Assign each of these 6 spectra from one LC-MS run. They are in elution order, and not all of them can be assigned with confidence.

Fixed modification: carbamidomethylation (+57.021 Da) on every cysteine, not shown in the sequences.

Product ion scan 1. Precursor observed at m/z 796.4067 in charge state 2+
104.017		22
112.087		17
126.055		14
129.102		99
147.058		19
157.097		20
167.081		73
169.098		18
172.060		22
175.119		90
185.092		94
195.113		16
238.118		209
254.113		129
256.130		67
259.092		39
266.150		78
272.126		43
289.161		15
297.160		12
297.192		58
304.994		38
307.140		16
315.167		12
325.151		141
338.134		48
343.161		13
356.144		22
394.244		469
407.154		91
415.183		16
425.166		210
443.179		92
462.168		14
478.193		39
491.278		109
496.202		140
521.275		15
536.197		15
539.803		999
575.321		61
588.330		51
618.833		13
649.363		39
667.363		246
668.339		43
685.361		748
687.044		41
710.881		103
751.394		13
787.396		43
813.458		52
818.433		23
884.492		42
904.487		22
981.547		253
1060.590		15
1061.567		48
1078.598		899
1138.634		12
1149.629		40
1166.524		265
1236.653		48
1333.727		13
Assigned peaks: 175.119 y1 +R | 685.361 y6 | 813.458 y7 +K | 884.492 y8 +A | 981.547 y9 +P | 491.278 y9^2+ | 1078.598 y10 +P | 539.803 y10^2+ | 1149.629 y11 +A | 575.321 y11^2+ | 618.833 y12^2+ +S | 1333.727 y13 +P | 667.363 y13^2+ | 710.881 y14^2+ +S | 668.339 y6-NH3 | 1060.590 y10-H2O | 1061.567 y10-NH3 | 157.097 internal-SP-CO | 167.081 internal-SP-H2O | 169.098 internal-AP | 185.092 internal-SP | 195.113 internal-PP | 238.118 internal-PSA-H2O | 254.113 internal-SPS-H2O | 256.130 internal-PSA | 266.150 internal-APP | 272.126 internal-SPS | 297.192 internal-PAK | 343.161 internal-SPSA | 394.244 internal-PPAK | 112.087 immonium R-NH3
First choice: (carb)-QSPSAPPAKPPSTQR [90%]

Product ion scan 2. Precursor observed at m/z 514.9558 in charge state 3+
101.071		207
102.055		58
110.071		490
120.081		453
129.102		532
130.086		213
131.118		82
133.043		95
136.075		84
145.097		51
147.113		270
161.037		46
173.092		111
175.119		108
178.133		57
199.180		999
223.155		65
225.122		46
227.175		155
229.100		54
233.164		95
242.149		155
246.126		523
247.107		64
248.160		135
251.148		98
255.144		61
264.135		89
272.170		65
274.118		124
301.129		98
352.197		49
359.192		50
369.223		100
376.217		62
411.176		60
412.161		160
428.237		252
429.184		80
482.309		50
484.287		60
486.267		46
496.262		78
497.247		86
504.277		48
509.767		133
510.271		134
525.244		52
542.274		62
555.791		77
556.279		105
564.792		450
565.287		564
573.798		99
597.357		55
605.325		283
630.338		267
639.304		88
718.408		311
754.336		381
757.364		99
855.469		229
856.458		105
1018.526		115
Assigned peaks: 147.113 y1 +K | 248.160 y2 +T | 376.217 y3 +Q | 504.277 y4 +Q | 605.325 y5 +T | 718.408 y6 +L | 855.469 y7 +H | 428.237 y7^2+ | 1018.526 y8 +Y | 509.767 y8^2+ | 573.798 y9^2+ +Q | 630.338 y10^2+ +I | 129.102 y1-H2O | 130.086 y1-NH3 | 359.192 y3-NH3 | 486.267 y4-H2O | 564.792 y9-H2O^2+ | 565.287 y9-NH3^2+ | 352.197 internal-HLT | 429.184 internal-QYH | 542.274 internal-IQYH | 101.071 immonium Q | 110.071 immonium H | 136.075 immonium Y | 510.271 y8^2+ iso1
First choice: (ac)-KLIQYHLTQQTK [80%]; else K(ac)LIQYHLTQQTK [10%]

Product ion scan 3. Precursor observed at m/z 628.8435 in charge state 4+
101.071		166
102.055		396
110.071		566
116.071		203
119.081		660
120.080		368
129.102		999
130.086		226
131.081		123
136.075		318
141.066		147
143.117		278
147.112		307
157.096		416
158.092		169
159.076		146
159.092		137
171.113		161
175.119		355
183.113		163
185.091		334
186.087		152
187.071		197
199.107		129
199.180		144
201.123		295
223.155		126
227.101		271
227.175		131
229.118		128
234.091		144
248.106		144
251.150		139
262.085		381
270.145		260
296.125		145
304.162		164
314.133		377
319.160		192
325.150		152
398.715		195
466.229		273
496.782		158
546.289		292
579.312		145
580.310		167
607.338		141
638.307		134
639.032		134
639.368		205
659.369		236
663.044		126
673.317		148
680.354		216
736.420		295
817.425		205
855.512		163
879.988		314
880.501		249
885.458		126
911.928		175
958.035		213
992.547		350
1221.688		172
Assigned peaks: 175.119 y1 +R | 304.162 y2 +E | 546.289 y4 +LE | 659.369 y5 +I | 398.715 y6^2+ +H | 992.547 y8 +PV | 496.782 y8^2+ | 1221.688 y10 +TK | 736.420 y12^2+ +HI | 879.988 y15^2+ +SSI | 958.035 y17^2+ +GV | 639.032 y17^3+ | 185.091 b2 +SP | 314.133 b3 +E | 158.092 y1-NH3 | 296.125 b3-H2O | 157.096 a2 | 102.055 immonium E | 110.071 immonium H | 639.368 y17^3+ iso1
First choice: SPEVNAGVSSIHITKPVHILEER [99%]

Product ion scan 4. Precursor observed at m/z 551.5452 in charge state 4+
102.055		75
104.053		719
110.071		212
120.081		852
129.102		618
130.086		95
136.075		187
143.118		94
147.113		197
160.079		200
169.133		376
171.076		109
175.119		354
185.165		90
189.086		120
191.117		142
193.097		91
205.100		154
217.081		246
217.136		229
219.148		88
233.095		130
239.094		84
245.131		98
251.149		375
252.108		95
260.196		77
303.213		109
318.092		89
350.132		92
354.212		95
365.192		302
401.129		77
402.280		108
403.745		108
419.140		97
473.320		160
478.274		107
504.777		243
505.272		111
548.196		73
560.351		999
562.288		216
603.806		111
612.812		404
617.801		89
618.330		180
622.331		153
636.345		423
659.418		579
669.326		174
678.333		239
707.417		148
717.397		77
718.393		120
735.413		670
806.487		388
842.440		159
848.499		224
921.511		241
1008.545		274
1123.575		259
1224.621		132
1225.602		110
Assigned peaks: 175.119 y1 +R | 303.213 y2 +K | 402.280 y3 +V | 473.320 y4 +A | 560.351 y5 +S | 659.418 y6 +V | 806.487 y7 +F | 403.745 y7^2+ | 921.511 y8 +D | 1008.545 y9 +S | 504.777 y9^2+ | 1123.575 y10 +D | 562.288 y10^2+ | 1224.621 y11 +T | 612.812 y11^2+ | 678.333 y12^2+ +M | 251.149 b2 +LH | 365.192 b3 +N | 478.274 b4 +I | 636.345 b6 +TG | 735.413 b7 +V | 848.499 b8 +L | 603.806 y11-H2O^2+ | 669.326 y12-H2O^2+ | 618.330 b6-H2O | 717.397 b7-H2O | 718.393 b7-NH3 | 707.417 a7 | 189.086 internal-TD-CO | 205.100 internal-MT-CO | 217.081 internal-TD | 217.136 internal-LM-CO | 233.095 internal-MT | 245.131 internal-LM | 252.108 internal-HN | 318.092 internal-DSD | 350.132 internal-SDF | 419.140 internal-TDSD | 104.053 immonium M | 110.071 immonium H | 120.081 immonium F
First choice: LHNITGVLMTDSDFVSAVKR [99%]

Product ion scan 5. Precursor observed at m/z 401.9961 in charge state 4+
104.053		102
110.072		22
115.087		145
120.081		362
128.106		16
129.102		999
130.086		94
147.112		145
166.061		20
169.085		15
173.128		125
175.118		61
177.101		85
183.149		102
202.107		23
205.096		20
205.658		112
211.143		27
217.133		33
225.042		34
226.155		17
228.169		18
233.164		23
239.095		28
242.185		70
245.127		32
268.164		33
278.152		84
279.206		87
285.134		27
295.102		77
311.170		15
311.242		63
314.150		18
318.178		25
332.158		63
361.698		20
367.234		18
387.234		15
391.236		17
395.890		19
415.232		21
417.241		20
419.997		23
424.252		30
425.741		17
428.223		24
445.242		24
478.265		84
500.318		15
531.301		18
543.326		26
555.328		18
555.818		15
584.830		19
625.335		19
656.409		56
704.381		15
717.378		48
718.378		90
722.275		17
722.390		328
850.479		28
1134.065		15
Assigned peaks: 147.112 y1 +K | 278.152 y2 +M | 391.236 y3 +L | 478.265 y4 +S | 625.335 y5 +F | 722.390 y6 +P | 361.698 y6^2+ | 850.479 y7 +K | 425.741 y7^2+ | 555.818 y9^2+ +FL | 228.169 b2 +VK | 129.102 y1-H2O | 130.086 y1-NH3 | 704.381 y6-H2O | 211.143 b2-NH3 | 268.164 internal-PLG | 314.150 internal-PFS-H2O | 318.178 internal-LGF | 332.158 internal-PFS | 415.232 internal-PLGF | 445.242 internal-PFSL | 656.409 internal-PLGFLK | 104.053 immonium M | 120.081 immonium F
First choice: VKPLGFLKPFSLMK [99%]

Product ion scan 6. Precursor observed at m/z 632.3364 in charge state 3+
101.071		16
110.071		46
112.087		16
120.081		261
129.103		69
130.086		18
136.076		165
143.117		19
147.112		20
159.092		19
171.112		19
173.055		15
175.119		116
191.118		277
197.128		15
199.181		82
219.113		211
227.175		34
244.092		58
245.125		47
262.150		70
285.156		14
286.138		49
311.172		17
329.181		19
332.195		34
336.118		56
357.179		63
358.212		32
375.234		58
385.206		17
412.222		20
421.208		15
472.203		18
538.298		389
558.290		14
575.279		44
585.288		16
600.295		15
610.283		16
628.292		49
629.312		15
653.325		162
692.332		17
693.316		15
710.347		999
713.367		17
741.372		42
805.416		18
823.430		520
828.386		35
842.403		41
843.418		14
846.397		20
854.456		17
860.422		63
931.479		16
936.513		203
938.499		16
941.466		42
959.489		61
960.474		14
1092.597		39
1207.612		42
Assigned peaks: 175.119 y1 +R | 262.150 y2 +S | 375.234 y3 +L | 538.298 y4 +Y | 653.325 y5 +D | 710.347 y6 +G | 823.430 y7 +L | 412.222 y7^2+ | 936.513 y8 +I | 1092.597 y10 +GV | 219.113 b2 +AF | 332.195 b3 +L | 575.279 b6 +N(deam)GA | 860.422 b9 +LDG | 959.489 b10 +V | 245.125 y2-NH3 | 358.212 y3-NH3 | 692.332 y6-H2O | 693.316 y6-NH3 | 805.416 y7-H2O | 842.403 b9-H2O | 941.466 b10-H2O | 191.118 a2 | 143.117 internal-LG-CO | 171.112 internal-LG | 173.055 internal-N(deam)G | 199.181 internal-IL-CO | 227.175 internal-IL | 244.092 internal-N(deam)GA | 286.138 internal-LN(deam)G | 336.118 internal-GDY | 357.179 internal-LN(deam)GA | 385.206 internal-LDGV | 112.087 immonium R-NH3 | 120.081 immonium F | 136.076 immonium Y
First choice: AFLN(deam)GALDGVILGDYLSR [99%]

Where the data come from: The biological material was derived from Homo sapiens. Recorded for this sample: material: ejaculated spermatozoa. Peptide fragmentation: HCD.